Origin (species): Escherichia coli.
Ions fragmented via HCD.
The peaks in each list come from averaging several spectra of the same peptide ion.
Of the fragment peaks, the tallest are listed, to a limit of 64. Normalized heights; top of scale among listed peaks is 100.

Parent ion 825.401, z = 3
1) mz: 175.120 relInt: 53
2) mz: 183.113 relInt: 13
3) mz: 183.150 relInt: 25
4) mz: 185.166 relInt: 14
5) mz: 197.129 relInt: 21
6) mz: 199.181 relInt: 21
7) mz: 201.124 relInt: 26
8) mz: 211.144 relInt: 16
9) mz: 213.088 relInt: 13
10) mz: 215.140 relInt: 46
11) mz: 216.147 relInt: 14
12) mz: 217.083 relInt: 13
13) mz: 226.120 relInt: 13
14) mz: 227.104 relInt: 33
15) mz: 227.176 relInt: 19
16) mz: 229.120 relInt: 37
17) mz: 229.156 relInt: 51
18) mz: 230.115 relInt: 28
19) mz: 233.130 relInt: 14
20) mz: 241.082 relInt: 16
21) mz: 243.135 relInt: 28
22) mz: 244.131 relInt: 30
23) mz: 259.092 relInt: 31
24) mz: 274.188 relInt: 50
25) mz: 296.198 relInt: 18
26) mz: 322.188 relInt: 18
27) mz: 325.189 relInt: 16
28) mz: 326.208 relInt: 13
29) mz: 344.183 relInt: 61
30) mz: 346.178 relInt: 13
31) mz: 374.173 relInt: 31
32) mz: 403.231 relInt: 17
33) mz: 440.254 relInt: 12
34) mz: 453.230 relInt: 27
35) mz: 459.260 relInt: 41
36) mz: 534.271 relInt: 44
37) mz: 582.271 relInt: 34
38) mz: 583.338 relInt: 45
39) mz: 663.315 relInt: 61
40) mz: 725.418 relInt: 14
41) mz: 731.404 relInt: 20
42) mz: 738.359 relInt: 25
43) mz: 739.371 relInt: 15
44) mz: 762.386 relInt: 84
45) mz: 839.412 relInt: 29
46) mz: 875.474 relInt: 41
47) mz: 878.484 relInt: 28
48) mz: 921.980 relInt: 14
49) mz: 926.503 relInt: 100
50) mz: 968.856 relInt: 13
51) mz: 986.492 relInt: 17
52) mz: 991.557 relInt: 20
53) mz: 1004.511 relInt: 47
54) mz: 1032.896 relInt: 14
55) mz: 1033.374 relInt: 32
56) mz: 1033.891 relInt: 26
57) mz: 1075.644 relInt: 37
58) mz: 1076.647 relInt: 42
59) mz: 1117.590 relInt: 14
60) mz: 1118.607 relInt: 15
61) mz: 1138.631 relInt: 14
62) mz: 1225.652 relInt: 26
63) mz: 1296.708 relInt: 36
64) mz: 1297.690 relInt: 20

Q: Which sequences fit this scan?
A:
1) Q(-17.03)YVEEFDGNIASFIFSGKPGTGK, 0.99

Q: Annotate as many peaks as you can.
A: [(344.183, "y4-H2O"), (459.260, "y5"), (1296.708, "y13"), (374.173, "b3"), (839.412, "y17-H2O^2"), (878.484, "y9"), (1225.652, "y12"), (731.404, "y8"), (991.557, "y10"), (986.492, "y19^2"), (921.980, "y18^2"), (1138.631, "y11"), (346.178, "a3")]

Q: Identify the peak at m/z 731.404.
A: The ion y8 accounts for m/z 731.404: the last 8 residues (SGKPGTGK), charge 1+.

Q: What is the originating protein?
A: Replicative helicase loader DnaC (dnaC, P0AEF0), residues 90 to 112.

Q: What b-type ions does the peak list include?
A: b3.